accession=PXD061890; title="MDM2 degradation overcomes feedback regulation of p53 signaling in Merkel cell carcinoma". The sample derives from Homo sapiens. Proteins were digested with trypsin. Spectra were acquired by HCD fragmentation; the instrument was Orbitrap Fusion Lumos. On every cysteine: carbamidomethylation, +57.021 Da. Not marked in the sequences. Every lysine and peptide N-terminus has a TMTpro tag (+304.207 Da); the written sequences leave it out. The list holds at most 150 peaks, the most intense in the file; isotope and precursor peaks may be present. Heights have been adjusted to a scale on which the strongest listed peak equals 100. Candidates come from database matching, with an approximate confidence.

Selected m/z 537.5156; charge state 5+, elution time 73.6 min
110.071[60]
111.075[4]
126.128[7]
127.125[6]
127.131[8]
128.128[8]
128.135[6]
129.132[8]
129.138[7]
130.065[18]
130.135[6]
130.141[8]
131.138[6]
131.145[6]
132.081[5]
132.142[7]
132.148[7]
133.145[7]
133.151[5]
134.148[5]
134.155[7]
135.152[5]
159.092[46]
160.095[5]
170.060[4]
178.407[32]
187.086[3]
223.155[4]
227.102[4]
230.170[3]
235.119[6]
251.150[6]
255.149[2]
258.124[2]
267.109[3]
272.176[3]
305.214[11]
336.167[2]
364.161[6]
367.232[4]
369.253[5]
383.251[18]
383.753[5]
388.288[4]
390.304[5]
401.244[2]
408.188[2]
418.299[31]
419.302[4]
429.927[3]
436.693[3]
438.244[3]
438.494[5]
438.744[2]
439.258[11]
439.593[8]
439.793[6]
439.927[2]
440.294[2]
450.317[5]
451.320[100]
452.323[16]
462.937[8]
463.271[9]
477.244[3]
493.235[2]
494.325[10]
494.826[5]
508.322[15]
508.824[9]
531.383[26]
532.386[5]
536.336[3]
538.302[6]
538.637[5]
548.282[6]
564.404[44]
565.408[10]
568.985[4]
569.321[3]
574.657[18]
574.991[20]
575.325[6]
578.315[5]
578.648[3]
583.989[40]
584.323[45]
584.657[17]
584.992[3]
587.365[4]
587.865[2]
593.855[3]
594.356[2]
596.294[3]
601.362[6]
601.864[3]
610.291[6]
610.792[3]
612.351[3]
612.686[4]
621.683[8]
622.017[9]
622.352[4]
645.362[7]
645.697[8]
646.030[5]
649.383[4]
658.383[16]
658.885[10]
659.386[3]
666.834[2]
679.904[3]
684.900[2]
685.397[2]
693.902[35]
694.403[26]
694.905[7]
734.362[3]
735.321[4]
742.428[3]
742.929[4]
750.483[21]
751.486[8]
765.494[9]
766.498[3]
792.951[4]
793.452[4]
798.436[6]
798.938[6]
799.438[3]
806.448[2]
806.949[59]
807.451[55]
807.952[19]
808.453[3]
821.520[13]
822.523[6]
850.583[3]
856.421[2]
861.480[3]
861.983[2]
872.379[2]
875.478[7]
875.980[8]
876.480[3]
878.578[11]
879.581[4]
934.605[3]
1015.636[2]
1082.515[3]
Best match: LLPHLHWNAPEHLAWLK
Confidence: firm
Explained intensity: 82%
Backbone bonds with an ion: 15 of 16
Protein match: Germinal-center associated nuclear protein (MCM3AP, O60318)
Location: 1646-1662
Organism: Homo sapiens
Measured neutral mass: 2682.542 Da
Order taken from the database: P3-H4
Marked peaks:
m/z 110.071: imm H
m/z 111.075: imm H 13C
m/z 126.128: reporter
m/z 127.125: reporter
m/z 127.131: reporter
m/z 128.128: reporter
m/z 128.135: reporter
m/z 129.132: reporter
m/z 129.138: reporter
m/z 130.135: reporter
m/z 130.141: reporter
m/z 131.138: reporter
m/z 131.145: reporter
m/z 132.142: reporter
m/z 132.148: reporter
m/z 133.145: reporter
m/z 133.151: reporter
m/z 134.148: reporter
m/z 134.155: reporter
m/z 135.152: reporter
m/z 159.092: imm W
m/z 160.095: imm W 13C
m/z 223.155: internal-HL-CO
m/z 227.102: internal-PE
m/z 235.119: internal-PH
m/z 251.150: internal-HL
m/z 258.124: internal-AW
m/z 267.109: internal-EH
m/z 305.214: intact tag
m/z 364.161: internal-PEH
m/z 367.232: y_3-NH3++
m/z 383.251: b_4++
m/z 383.753: b_4++ 13C
m/z 390.304: a_1
m/z 401.244: b_7+++
m/z 418.299: b_1
m/z 419.302: b_1 13C
m/z 439.258: b_8+++
m/z 439.593: b_8+++ 13C
m/z 439.793: b_5++
m/z 439.927: b_8+++ 13C2
m/z 440.294: b_5++ 13C
m/z 451.320: y_1
m/z 452.323: y_1 13C
m/z 462.937: b_9+++
m/z 463.271: b_9+++ 13C
m/z 477.244: internal-PEHL
m/z 508.322: b_6++
m/z 508.824: b_6++ 13C
m/z 531.383: b_2
m/z 532.386: b_2 13C
m/z 548.282: internal-PEHLA
m/z 564.404: y_2
m/z 565.408: y_2 13C
m/z 583.989: b_12+++
m/z 584.323: b_12+++ 13C
m/z 584.657: b_12+++ 13C2
m/z 584.992: b_12+++ 13C3
m/z 601.362: b_7++
m/z 601.864: b_7++ 13C
m/z 621.683: b_13+++
m/z 622.017: b_13+++ 13C
m/z 622.352: b_13+++ 13C2
m/z 645.362: b_14+++
m/z 645.697: b_14+++ 13C
m/z 646.030: b_14+++ 13C2
m/z 649.383: y_8++
m/z 658.383: b_8++
m/z 658.885: b_8++ 13C
m/z 659.386: b_8++ 13C2
m/z 684.900: y_9++
m/z 685.397: y_9++ 13C
m/z 693.902: b_9++
m/z 694.403: b_9++ 13C
m/z 694.905: b_9++ 13C2
m/z 734.362: internal-PEHLAW
m/z 742.428: b_10++
m/z 742.929: b_10++ 13C
m/z 750.483: y_3
m/z 751.486: y_3 13C
m/z 765.494: b_4
m/z 766.498: b_4 13C
m/z 798.436: b_11-NH3++
m/z 798.938: b_11-NH3++ 13C
m/z 799.438: b_11-NH3++ 13C2
m/z 806.949: b_11++
m/z 807.451: b_11++ 13C
m/z 807.952: b_11++ 13C2
m/z 808.453: b_11++ 13C3
m/z 821.520: y_4
m/z 822.523: y_4 13C
m/z 850.583: a_5
m/z 875.478: b_12++
m/z 875.980: b_12++ 13C
m/z 876.480: b_12++ 13C2
m/z 878.578: b_5
m/z 879.581: b_5 13C
m/z 934.605: y_5
m/z 1015.636: b_6